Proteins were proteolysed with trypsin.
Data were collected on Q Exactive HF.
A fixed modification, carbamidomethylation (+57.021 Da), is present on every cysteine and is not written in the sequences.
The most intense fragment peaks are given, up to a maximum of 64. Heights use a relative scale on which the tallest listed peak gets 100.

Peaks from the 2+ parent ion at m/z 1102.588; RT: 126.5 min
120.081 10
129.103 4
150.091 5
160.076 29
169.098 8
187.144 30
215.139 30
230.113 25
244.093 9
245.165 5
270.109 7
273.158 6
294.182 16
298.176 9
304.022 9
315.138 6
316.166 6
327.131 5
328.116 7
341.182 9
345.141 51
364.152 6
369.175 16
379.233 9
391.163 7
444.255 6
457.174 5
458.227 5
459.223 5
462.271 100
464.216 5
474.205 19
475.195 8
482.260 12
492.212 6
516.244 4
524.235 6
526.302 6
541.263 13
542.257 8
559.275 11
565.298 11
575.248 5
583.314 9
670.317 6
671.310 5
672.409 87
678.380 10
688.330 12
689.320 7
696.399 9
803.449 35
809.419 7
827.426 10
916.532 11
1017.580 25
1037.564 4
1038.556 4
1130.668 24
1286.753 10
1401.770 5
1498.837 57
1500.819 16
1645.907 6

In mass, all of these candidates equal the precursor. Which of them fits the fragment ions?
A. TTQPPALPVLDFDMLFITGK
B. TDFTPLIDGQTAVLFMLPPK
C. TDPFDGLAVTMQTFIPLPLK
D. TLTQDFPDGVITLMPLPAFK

D; TLTQDFPDGVITLMPLPAFK.

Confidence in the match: 0.99
Peak assignments:
462.27: y4
672.41: y6
1498.84: y14
345.14: internal TQD
803.45: y7
187.14: a2
215.14: b2
1017.58: y9
230.11: internal TQ
1130.67: y10
369.18: internal PDGV
294.18: y2
541.26: b5-18
482.26: internal PDGVI
688.33: b6-18
559.28: b5
916.53: y8
1286.75: y12
120.08: immonium F
298.18: b3-18
379.23: internal PLPA
244.09: internal QD
169.10: internal PA
689.32: b6-17
270.11: internal PDG
391.16: internal QDF
1645.91: y15
492.21: internal TQDF
526.30: internal PLPAF
316.17: internal PAF
327.13: internal TQD-18
1401.77: y13
458.23: internal LTQD
129.10: y1-18